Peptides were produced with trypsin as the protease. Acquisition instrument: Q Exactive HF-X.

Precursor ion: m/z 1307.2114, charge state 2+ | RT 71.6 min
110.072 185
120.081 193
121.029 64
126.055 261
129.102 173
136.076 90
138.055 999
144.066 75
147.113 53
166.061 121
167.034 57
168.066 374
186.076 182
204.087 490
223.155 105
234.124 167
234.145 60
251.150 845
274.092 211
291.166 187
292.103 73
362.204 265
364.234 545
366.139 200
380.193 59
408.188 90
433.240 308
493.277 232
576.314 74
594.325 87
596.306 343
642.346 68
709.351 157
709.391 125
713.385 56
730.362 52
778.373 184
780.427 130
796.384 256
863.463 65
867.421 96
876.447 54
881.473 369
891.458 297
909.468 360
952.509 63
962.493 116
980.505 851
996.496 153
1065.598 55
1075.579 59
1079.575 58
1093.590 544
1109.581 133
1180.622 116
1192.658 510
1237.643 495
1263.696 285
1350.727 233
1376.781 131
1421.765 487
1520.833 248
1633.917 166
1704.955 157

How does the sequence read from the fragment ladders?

The precursor ion at m/z 1307.2114 carries charge 2+, so its neutral mass is 2612.408 Da.

y series, reading in from the C-terminus, initial value water plus a proton (19.018):
y1 147.113: +128.095 = K
y2 234.145: +87.032 = S
y3 291.166: +57.021 = G
y4 362.204: +71.038 = A
y5 433.240: +71.036 = A
y6 596.306: +163.066 = Y
y7 709.391: +113.085 = L/I
y8 780.427: +71.036 = A
y9 881.473: +101.046 = T
y10 996.496: +115.023 = D
y11 1109.581: +113.085 = L/I
y12 1180.622: +71.041 = A
y13 1237.643: +57.021 = G
y14 1350.727: +113.084 = L/I
y15 1421.765: +71.038 = A
y16 1520.833: +99.068 = V
y17 1633.917: +113.084 = L/I
y18 1704.955: +71.038 = A
From the last y ion to the intact peptide (MH+): 908.46 = residues left unassigned

b ions, from the N-terminus, starting at a proton (1.007):
b2 251.150: +250.143 = a gap that fits H + L/I (order open)
b3 364.234: +113.084 = L/I
b4 493.277: +129.043 = E
b5 594.325: +101.048 = T
b6 709.351: +115.026 = D
b7 796.384: +87.033 = S
b8 909.468: +113.084 = L/I
b9 980.505: +71.037 = A
b10 1093.590: +113.085 = L/I
b11 1192.658: +99.068 = V
b12 1263.696: +71.038 = A
b13 1376.781: +113.085 = L/I

These steps get as far as {250.143}LETDSLALVALGALDTALYAAGSK, leaving the gaps open. I and L are not distinguished.

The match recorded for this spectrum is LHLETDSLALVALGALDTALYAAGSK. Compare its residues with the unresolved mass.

Gap 250.143 -> LH (250.143)
Whole peptide: calculated 2612.406 Da, measured 2612.408.

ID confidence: almost certain
Fragment assignments:
  110.07 imm. H
  129.10 y1-H2O
  136.08 imm. Y
  147.11 y1
  223.16 a2
  234.15 y2
  251.15 b2
  291.17 y3
  362.20 y4
  364.23 b3
  380.19 internal-HLE
  433.24 y5
  493.28 b4
  576.31 b5-H2O
  594.33 b5
  596.31 y6
  709.35 b6
  709.39 y7
  778.37 b7-H2O
  780.43 y8
  796.38 b7
  863.46 y9-H2O
  881.47 y9
  891.46 b8-H2O
  909.47 b8
  952.51 a9
  962.49 b9-H2O
  980.51 b9
  996.50 y10
  1065.60 a10
  1075.58 b10-H2O
  1093.59 b10
  1109.58 y11
  1180.62 y12
  1192.66 b11
  1237.64 y13
  1263.70 b12
  1350.73 y14
  1376.78 b13
  1421.77 y15
  1520.83 y16
  1633.92 y17
  1704.96 y18